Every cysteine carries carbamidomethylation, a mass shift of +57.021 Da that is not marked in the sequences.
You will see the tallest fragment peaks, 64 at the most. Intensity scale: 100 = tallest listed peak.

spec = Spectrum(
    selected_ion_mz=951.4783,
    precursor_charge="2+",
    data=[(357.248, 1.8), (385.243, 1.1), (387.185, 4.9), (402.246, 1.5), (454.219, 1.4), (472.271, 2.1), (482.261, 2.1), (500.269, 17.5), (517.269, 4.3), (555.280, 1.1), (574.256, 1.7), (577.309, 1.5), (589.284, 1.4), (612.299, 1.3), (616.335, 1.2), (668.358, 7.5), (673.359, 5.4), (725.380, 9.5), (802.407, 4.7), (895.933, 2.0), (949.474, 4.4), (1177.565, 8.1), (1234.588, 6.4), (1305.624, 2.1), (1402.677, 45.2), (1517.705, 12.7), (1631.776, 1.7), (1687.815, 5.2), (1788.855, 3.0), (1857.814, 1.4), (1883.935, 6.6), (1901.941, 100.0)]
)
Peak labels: a4 = 357.248; b4 = 385.243; TGLD internal = 387.185; y3 = 402.246; b5-H2O = 482.261; b5 = 500.269; y4 = 517.269; y10^2 = 589.284; y5 = 616.335; b7 = 668.358; y6 = 673.359; b8 = 725.380; y7 = 802.407; y8 = 949.474; y10 = 1177.565; y11 = 1234.588; y12 = 1305.624; y13 = 1402.677; y14 = 1517.705; y16 = 1687.815; y17 = 1788.855; parent = 1901.941
Peptide: ITGLDPAGPMFEGVDINR, probability 99%
Modified residues: none
Chemical formula: C83H132N22O27S
Matched intensity: 92%
Bonds covered: 13 of 17
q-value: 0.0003
Source protein: Endothelial lipase (Lipg, Q9WVG5)
Residues: 189-206
Taxon: Mus musculus

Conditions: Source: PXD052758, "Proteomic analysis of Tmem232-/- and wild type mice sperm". The sample is from Mus musculus. Protein cleavage by trypsin. For these measurements the instrument was timsTOF Pro. Note that fragments of known charge are reported as if singly charged.